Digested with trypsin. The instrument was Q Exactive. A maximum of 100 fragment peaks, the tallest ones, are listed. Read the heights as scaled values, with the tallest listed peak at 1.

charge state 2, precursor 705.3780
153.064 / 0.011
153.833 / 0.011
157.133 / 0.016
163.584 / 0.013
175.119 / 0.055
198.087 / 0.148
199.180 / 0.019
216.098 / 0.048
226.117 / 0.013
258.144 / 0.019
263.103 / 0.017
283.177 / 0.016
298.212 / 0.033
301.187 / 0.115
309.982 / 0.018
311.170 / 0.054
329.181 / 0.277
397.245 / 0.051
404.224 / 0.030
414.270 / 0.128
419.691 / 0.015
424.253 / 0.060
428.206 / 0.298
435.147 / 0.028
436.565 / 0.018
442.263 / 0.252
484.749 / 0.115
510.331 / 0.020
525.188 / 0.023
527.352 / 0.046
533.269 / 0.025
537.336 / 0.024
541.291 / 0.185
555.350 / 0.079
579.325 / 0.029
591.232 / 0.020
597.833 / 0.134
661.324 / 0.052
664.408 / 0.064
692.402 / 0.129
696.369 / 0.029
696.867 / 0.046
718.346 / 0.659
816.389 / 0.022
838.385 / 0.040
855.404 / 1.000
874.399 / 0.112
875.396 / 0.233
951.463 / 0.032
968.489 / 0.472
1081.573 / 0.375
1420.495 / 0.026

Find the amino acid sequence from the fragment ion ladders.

Converting the precursor at m/z 705.3780 (2+) to neutral mass gives 1408.741 Da.

y-ion series, C-terminus onward, starting at 19.018 (water plus a proton):
y1 175.119: +156.101 = R
y3 404.224: +229.105 = a mass that would fit Q + T
y4 533.269: +129.045 = E
y5 661.324: +128.055 = Q
y6 718.346: +57.022 = G
y7 855.404: +137.058 = H
y8 968.489: +113.085 = L/I
y9 1081.573: +113.084 = L/I
From the end of the y ladder to the whole peptide (MH+): 328.18 = a stretch of undetermined residues

The b series goes from the N-terminus, and its starting value is a proton (1.007):
b ion 216.098: +215.091 = a mass that would fit N + T, or Q + S
b ion 329.181: +113.083 = L/I
b ion 442.263: +113.082 = L/I
b ion 555.350: +113.087 = L/I
b ion 692.402: +137.052 = H

Together the steps give {215.091}LLLHGQE{229.105}R, with each open stretch written as its mass. L stands for leucine or isoleucine, which have the same mass.

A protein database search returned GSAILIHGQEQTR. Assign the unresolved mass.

GSA accounts for the 215.091 gap (calc. 215.091).
QT accounts for the 229.105 gap (calc. 229.106).
Its calculated mass is 1408.742 Da, and the precursor gives 1408.741.

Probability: 0.99
Interpreted peaks: y1 = 175.119 | b3-H2O = 198.087 | b3 = 216.098 | int(AIL) = 298.212 | a4 = 301.187 | b4-H2O = 311.170 | b4 = 329.181 | y3 = 404.224 | a5 = 414.270 | y7-NH3²⁺ = 419.691 | b5-H2O = 424.253 | y7²⁺ = 428.206 | b5 = 442.263 | y8²⁺ = 484.749 | a6 = 527.352 | y4 = 533.269 | b6-H2O = 537.336 | y9²⁺ = 541.291 | b6 = 555.350 | y10²⁺ = 597.833 | y5 = 661.324 | a7 = 664.408 | b7 = 692.402 | precursor-H2O²⁺ = 696.369 | precursor-NH3²⁺ = 696.867 | y6 = 718.346 | y7-NH3 = 838.385 | y7 = 855.404 | y8-NH3 = 951.463 | y8 = 968.489 | y9 = 1081.573